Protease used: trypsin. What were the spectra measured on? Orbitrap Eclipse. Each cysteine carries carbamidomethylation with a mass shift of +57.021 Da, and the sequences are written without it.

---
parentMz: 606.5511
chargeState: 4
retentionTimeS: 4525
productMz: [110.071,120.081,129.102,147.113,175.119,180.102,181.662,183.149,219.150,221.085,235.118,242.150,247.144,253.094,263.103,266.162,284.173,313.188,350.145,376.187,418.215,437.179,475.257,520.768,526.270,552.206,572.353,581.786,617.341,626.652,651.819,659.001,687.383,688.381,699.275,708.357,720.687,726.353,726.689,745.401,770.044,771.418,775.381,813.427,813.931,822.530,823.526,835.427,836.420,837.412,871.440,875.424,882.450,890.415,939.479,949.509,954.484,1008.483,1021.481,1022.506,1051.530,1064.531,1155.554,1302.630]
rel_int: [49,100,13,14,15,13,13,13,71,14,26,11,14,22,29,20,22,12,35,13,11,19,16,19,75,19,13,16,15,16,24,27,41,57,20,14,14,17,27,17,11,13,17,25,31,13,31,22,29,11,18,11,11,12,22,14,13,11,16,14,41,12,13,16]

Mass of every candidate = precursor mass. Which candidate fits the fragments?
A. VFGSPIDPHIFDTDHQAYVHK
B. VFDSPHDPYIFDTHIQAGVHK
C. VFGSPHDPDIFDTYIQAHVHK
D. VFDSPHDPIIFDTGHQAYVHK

Answer: D, VFDSPHDPIIFDTGHQAYVHK.

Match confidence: 99%
Explained peaks:
147.11,y1 +K
284.17,y2 +H
617.34,y5 +AYV
745.40,y6 +Q
882.45,y7 +H
939.48,y8 +G
520.77,y9(2+) +T
1155.55,y10 +D
1302.63,y11 +F
651.82,y11(2+)
708.36,y12(2+) +I
813.43,y14(2+) +PI
626.65,y16(3+) +HD
659.00,y17(3+) +P
726.35,y19(3+) +DS
775.38,y20(3+) +F
581.79,y20(4+)
247.14,b2 +VF
1008.48,b9
129.10,y1-H2O
266.16,y2-H2O
1022.51,y9-H2O
219.15,a2
350.15,internal PHD
376.19,internal IFD
437.18,internal DSPH
110.07,immonium H
120.08,immonium F
726.69,y19(3+) 13C
813.93,y14(2+) 13C